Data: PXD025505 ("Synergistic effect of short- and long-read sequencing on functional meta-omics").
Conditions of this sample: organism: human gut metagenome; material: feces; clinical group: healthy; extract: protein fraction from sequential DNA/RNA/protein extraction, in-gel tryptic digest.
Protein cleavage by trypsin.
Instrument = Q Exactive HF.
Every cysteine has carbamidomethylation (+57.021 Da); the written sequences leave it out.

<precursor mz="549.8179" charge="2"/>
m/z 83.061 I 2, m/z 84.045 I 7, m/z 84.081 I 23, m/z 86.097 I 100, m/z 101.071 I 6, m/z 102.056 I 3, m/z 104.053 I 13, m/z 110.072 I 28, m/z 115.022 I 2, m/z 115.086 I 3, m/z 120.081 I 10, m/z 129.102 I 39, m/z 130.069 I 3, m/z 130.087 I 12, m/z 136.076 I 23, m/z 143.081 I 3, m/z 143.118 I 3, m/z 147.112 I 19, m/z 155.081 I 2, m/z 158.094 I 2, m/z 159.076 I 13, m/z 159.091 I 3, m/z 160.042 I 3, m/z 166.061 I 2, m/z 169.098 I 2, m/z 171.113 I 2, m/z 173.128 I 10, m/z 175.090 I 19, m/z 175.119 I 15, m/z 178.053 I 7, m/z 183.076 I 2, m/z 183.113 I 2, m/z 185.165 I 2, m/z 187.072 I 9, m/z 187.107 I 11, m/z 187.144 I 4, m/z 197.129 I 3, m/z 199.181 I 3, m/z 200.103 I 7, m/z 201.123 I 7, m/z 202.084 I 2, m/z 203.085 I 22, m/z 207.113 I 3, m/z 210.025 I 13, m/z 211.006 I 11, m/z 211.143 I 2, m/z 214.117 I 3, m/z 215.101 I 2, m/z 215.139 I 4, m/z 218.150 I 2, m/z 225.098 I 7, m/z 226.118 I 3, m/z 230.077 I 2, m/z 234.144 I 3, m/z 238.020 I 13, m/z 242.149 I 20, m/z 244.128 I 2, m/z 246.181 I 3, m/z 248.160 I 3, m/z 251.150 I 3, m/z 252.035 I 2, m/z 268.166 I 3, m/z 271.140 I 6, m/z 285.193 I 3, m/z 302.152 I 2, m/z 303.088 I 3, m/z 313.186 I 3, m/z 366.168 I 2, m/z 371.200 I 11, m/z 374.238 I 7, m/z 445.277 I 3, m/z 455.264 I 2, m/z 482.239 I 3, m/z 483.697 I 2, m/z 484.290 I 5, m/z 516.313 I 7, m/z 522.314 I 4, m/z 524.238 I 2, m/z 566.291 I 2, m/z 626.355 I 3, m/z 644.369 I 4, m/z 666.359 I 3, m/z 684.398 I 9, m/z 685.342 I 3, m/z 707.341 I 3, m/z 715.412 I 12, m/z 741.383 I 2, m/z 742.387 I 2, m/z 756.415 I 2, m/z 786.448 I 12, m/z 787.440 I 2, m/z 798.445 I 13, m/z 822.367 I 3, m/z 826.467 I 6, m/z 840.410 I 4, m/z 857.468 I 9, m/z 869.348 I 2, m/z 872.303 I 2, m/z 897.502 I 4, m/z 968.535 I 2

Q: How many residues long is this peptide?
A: 13 amino acid residues.

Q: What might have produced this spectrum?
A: AGLAAAQAAGAVK (secure, 99%)

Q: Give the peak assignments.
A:
imm Q-NH3: 84.05
imm K-NH3: 84.08
imm L/I: 86.10
a2+: 101.07
y1-H2O+: 129.10
y1-NH3+: 130.09
y1+: 147.11
internal AAG: 200.10
internal AAA: 214.12
b3+: 242.15
y2+: 246.18
internal AAQ: 271.14
a4+: 285.19
b4+: 313.19
y4+: 374.24
y5+: 445.28
b6+: 455.26
y6+: 516.31
b7-NH3+: 566.29
y7+: 644.37
y8+: 715.41
y9+: 786.45
y10+: 857.47

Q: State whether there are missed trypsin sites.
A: None.

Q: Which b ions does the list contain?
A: b3, b4 and b6.

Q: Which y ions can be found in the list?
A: y1, y2, y4, y5, y6, y7, y8, y9 and y10.

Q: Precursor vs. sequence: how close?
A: The error is +1.8 ppm relative to the theoretical m/z of 549.8169.